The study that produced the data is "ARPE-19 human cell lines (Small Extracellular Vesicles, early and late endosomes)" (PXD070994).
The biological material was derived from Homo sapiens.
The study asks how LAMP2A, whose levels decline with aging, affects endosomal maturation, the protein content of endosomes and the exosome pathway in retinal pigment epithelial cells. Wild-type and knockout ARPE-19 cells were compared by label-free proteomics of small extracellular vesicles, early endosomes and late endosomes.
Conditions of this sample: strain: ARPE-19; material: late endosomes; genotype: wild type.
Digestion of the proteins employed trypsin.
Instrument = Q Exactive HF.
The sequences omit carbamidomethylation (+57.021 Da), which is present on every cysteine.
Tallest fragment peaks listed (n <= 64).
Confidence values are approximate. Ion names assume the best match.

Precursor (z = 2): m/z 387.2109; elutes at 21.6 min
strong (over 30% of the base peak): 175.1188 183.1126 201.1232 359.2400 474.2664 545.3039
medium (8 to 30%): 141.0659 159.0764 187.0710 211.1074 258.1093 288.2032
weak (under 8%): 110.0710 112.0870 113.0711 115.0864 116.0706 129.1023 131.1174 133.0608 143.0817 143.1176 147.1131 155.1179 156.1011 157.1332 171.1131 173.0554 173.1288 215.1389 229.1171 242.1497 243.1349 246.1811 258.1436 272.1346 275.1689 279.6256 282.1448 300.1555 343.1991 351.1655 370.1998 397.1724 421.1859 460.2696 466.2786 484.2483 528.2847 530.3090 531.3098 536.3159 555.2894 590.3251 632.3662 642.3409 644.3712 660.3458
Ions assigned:
m/z 175.12: y1
m/z 288.20: y2
m/z 359.24: y3
m/z 474.27: y4
m/z 545.30: y5
m/z 644.37: y6
m/z 229.12: b2
m/z 300.16: b3
m/z 211.11: b2-H2O
m/z 282.14: b3-H2O
m/z 397.17: b4-H2O
m/z 201.12: a2
m/z 143.12: internal VA-CO
m/z 159.08: internal AD-CO
m/z 171.11: internal VA
m/z 187.07: internal AD
m/z 258.11: internal ADA
m/z 112.09: immonium R-NH3
Hits:
1) EVADAIR: secure
Modifications: none; Monoisotopic mass: 772.4079 Da; Mass error: -0.9 ppm; Backbone bonds with an ion: 6 of 6; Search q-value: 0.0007; Protein match: 45 kDa calcium-binding protein (SDF4, Q9BRK5); Location: 176-182; Species: Homo sapiens; Measured neutral mass: 772.407 Da; Stretches of unproven order: none